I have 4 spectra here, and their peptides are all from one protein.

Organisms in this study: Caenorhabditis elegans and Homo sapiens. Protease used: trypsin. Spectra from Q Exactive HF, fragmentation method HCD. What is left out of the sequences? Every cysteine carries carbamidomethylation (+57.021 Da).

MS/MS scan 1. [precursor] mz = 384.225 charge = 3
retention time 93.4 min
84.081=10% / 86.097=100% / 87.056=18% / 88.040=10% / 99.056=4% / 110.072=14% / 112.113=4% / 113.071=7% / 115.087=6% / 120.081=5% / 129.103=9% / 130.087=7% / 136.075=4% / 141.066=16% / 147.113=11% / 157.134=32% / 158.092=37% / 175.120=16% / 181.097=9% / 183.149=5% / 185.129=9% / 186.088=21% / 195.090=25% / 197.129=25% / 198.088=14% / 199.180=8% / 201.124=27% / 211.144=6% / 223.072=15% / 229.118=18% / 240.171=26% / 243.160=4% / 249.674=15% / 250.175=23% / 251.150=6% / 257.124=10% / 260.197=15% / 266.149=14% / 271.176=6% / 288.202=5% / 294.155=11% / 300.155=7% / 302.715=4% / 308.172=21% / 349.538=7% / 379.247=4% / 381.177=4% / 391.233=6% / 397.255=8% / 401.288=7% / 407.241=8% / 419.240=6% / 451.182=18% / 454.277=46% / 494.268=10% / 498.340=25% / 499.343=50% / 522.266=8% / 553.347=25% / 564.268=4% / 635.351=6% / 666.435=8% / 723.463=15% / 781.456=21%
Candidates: {"NAAIDLVGHLK": "99%"}
Assignments:
| m/z | ion |
|---|---|
| 86.097 | immonium L/I |
| 454.277 | y4 |
| 158.092 | a2 |
| 553.347 | y5 |
| 186.088 | b2 |
| 781.456 | y7 |
| 308.172 | int GHL |
| 87.056 | a1 |
| 260.197 | y2 |
| 110.072 | immonium H |
| 294.155 | int VGH |
| 147.113 | y1 |
| 494.268 | b10-NH3^2 |
| 84.081 | immonium K-NH3 |
| 88.040 | immonium D |
| 257.124 | b3 |
| 129.103 | y1-H2O |
| 666.435 | y6 |
| 407.241 | int LVGH |
| 397.255 | y3 |
| 130.087 | y1-NH3 |
| 300.155 | int AID |
| 391.233 | y7^2 |
| 379.247 | y3-H2O |

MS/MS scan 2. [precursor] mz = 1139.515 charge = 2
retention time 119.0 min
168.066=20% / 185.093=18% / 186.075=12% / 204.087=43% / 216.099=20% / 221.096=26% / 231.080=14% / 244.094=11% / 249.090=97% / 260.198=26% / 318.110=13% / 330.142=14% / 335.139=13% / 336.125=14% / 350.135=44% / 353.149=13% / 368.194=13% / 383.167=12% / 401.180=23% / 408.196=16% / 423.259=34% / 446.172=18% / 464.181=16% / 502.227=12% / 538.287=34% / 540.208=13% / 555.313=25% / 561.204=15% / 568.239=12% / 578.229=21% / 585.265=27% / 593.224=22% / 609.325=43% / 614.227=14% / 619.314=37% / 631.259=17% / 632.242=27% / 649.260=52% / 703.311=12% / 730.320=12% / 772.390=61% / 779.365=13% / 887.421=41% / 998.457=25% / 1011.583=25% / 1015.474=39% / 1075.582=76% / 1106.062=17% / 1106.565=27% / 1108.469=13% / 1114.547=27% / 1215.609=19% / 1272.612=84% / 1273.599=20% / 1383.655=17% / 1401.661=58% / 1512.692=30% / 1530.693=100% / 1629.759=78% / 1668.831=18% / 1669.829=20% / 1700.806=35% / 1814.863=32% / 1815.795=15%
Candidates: {"M[Oxidation]TSQNAVEEGTVQDYADYLK": "99%"}
Assignments:
| m/z | ion |
|---|---|
| 1530.693 | y13 |
| 249.090 | b2 |
| 1272.612 | y11 |
| 1629.759 | y14 |
| 772.390 | y6 |
| 1401.661 | y12 |
| 649.260 | b6 |
| 350.135 | int DYA |
| 609.325 | y5 |
| 887.421 | y7 |
| 1015.474 | y8 |
| 1700.806 | y15 |
| 538.287 | y4 |
| 423.259 | y3 |
| 1814.863 | y16 |
| 1512.692 | y13-H2O |
| 585.265 | b6-CH4SO |
| 632.242 | b6-NH3 |
| 1114.547 | y9 |
| 221.096 | a2 |
| 260.198 | y2 |
| 998.457 | y8-NH3 |
| 401.180 | int SQNA |
| 578.229 | b5 |
| 216.099 | int SQ |
| 1215.609 | y10 |
| 185.093 | b2-CH4SO |
| 446.172 | b4-H2O |
| 631.259 | b6-H2O |
| 1383.655 | y12-H2O |
| 464.181 | b4 |
| 561.204 | b5-NH3 |
| 330.142 | int SQN |
| 336.125 | b3 |
| 231.080 | b2-H2O |
| 318.110 | b3-H2O |
| 730.320 | b7-H2O |
| 244.094 | int QD |

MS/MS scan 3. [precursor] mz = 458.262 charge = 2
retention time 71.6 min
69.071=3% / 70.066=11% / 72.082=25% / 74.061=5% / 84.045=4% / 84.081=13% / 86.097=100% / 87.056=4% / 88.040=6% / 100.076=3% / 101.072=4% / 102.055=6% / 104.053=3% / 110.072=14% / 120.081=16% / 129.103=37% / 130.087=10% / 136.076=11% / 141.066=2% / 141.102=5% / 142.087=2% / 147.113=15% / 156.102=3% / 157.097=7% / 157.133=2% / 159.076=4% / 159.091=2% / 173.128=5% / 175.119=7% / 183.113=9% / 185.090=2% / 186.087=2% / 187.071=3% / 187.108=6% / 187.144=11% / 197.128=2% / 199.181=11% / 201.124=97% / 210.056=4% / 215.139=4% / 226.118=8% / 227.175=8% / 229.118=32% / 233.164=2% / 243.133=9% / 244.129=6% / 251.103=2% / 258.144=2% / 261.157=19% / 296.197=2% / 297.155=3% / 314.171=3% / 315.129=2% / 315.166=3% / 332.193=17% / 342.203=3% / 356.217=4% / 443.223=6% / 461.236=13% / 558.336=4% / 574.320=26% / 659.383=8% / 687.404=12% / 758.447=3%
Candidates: {"DLILEANK": "99%"}
Assignments:
| m/z | ion |
|---|---|
| 86.097 | immonium L/I |
| 201.124 | a2 |
| 129.103 | y1-H2O |
| 229.118 | b2 |
| 574.320 | y5 |
| 261.157 | y2 |
| 332.193 | y3 |
| 147.113 | y1 |
| 461.236 | y4 |
| 84.081 | immonium K-NH3 |
| 687.404 | y6 |
| 199.181 | int LI-CO |
| 130.087 | y1-NH3 |
| 243.133 | int LE |
| 227.175 | int LI |
| 244.129 | y2-NH3 |
| 102.055 | immonium E |
| 443.223 | y4-H2O |
| 88.040 | a1 |
| 356.217 | int ILE |
| 215.139 | int LE-CO |
| 84.045 | immonium E-H2O |
| 87.056 | immonium N |
| 342.203 | b3 |
| 315.166 | y3-NH3 |
| 314.171 | int LEA |
| 186.087 | int AN |
| 315.129 | int EAN |

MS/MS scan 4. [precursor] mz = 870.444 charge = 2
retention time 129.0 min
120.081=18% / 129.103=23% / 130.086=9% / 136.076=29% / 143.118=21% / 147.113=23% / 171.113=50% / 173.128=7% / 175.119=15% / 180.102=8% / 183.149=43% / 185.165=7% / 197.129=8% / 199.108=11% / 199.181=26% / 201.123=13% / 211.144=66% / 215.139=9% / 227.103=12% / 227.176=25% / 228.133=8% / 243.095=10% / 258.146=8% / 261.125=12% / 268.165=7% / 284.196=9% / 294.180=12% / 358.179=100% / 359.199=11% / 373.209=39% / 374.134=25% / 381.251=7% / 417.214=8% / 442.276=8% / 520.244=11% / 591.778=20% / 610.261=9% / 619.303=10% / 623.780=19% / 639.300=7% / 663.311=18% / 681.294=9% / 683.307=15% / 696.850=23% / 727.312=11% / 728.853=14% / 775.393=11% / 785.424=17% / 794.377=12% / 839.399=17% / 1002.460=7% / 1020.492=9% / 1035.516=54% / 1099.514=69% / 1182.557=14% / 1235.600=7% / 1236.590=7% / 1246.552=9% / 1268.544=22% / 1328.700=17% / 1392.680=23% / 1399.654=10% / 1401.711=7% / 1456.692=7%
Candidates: {"AVIPLM[Oxidation]PYGVYM[Oxidation]PEK": "99%"}
Assignments:
| m/z | ion |
|---|---|
| 358.179 | int PLM[Oxidation] |
| 1099.514 | y9 |
| 1035.516 | y9-CH4SO |
| 171.113 | b2 |
| 373.209 | y3 |
| 136.076 | immonium Y |
| 129.103 | y1-H2O |
| 696.850 | y12-CH4SO^2 |
| 147.113 | y1 |
| 143.118 | a2 |
| 591.778 | y10-CH4SO^2 |
| 623.780 | y10^2 |
| 839.399 | y7 |
| 683.307 | y5 |
| 1182.557 | y10-CH4SO |
| 728.853 | y12^2 |
| 520.244 | y4 |
| 727.312 | int PYGVYM[Oxidation] |
| 284.196 | b3 |
| 1246.552 | y10 |
| 130.086 | y1-NH3 |
| 258.146 | y2-H2O |
| 417.214 | int PYGV |
| 1002.460 | y8 |
| 1456.692 | y12 |
| 381.251 | b4 |

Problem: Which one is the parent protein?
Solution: Uncharacterized helicase C28H8.3 (C28H8.3, Q09475, Caenorhabditis elegans).